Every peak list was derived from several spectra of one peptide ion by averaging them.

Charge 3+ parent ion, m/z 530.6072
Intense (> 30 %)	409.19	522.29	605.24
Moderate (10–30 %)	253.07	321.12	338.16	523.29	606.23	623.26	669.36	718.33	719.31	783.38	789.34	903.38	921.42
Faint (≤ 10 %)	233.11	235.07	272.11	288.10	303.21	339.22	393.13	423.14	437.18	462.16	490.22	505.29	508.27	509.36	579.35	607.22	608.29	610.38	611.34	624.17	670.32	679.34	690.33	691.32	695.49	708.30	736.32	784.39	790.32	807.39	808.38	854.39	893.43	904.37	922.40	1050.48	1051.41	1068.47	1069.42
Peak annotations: 321.12 (y2-NH3+), 338.16 (y2+), 409.19 (y3+), 490.22 (b5-H2O+), 505.29 (y4-NH3+), 508.27 (b5+), 522.29 (y4+), 523.29 (y4+ isotope), 605.24 (b6-H2O+), 606.23 (b6-H2O+ isotope), 610.38 (y10++), 623.26 (b6+), 624.17 (b6+ isotope), 669.36 (y5+), 670.32 (y5+ isotope), 695.49 (y12++), 708.30 (b13++), 718.33 (b7-H2O+), 719.31 (b7-H2O+ isotope), 736.32 (b7+), 783.38 (y6+), 784.39 (y6+ isotope), 789.34 (b8-H2O+), 790.32 (b8-H2O+ isotope), 807.39 (b8+), 808.38 (b8+ isotope), 854.39 (y7+), 903.38 (b9-H2O+), 904.37 (b9-H2O+ isotope), 921.42 (b9+), 922.40 (b9+ isotope), 1050.48 (b10-H2O+), 1051.41 (b10-H2O+ isotope), 1068.47 (b10+), 1069.42 (b10+ isotope)
Peptide: EAGLHDIANFIAYR
Estimated confidence: 0.99
Modifications: none; Formula: C72H108N20O21; Calculated mass: 1588.7998 Da; Matched intensity: 84%; Cleavages seen: 11 of 13; Order not shown by the fragments: E1-A2, G3-L4

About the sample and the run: Organism(s): Zea mays. Fragmentation type: HCD. Low-resolution MS/MS; allow 0.5 m/z on fragment masses.